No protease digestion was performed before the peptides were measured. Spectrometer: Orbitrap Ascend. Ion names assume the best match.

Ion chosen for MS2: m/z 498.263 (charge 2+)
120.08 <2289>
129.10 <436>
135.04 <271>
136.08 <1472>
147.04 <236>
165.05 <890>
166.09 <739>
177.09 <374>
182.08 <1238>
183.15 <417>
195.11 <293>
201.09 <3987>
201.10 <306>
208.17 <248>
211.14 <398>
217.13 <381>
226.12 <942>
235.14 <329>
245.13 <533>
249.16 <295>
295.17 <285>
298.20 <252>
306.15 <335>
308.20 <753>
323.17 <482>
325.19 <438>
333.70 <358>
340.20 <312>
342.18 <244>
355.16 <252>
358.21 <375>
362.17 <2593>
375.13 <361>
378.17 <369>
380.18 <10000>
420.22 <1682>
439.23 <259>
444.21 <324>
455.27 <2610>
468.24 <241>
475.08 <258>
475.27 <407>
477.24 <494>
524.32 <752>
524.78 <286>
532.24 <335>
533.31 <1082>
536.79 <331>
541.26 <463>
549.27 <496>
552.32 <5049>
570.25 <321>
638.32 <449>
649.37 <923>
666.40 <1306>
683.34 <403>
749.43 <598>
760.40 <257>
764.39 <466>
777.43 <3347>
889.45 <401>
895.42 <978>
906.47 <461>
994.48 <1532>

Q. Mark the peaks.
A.
y(4): 444.21
y(5) +P: 541.26
y(6) +P: 638.32
b(2) +LP: 211.14
b(3) +F: 358.21
b(4) +P: 455.27
b(5) +P: 552.32
b(6) +P: 649.37
b(7) +Q: 777.43
b(8) +E: 906.47
y(2)-H2O: 201.09
b(3)-H2O: 340.20
b(7)-NH3: 760.40
b(8)-NH3: 889.45
a(2): 183.15
a(5): 524.32
a(7): 749.43
int PPQ: 323.17
int PFP: 342.18
int PQE: 355.16
int PPPQ: 420.22
int PFPP: 439.23
int PPPQE: 549.27
immonium F: 120.08

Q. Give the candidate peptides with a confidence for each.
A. LPFPPPQEA [98%]

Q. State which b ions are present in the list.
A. b2, b3, b4, b5, b6, b7 and b8.

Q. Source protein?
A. Histone-lysine N-methyltransferase SETD1A (SETD1A, O15047), residues 716 to 724.

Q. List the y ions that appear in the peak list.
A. y4, y5 and y6.

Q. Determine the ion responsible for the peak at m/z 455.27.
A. At m/z 455.27: b(4), corresponding to the first 4 residues (LPFP), charge 1+.